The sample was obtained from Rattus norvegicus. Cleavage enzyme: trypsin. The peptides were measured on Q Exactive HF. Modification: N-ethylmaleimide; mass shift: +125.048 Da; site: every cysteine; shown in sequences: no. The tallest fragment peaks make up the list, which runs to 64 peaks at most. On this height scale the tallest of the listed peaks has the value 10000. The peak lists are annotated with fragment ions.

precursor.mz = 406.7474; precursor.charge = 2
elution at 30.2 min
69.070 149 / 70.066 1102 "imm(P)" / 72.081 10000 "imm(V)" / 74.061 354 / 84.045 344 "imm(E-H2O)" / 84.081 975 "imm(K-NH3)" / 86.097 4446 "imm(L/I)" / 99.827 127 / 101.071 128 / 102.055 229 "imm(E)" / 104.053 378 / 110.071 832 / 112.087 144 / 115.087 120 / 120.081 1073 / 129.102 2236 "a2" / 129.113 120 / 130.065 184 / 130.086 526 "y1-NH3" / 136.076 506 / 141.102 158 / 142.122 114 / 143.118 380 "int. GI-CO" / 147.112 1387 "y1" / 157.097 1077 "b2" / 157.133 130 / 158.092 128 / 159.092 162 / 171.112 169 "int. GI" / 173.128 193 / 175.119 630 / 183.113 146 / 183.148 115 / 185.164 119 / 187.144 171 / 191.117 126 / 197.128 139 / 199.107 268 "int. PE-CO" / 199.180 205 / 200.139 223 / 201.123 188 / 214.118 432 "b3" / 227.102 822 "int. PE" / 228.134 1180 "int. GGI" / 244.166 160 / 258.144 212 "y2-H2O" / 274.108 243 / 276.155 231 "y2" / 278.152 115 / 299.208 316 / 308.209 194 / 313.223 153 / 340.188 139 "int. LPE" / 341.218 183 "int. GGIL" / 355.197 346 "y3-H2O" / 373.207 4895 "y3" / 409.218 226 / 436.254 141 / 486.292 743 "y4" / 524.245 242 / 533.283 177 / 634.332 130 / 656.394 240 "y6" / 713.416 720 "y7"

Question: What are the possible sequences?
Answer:
- VGGILPEK	99%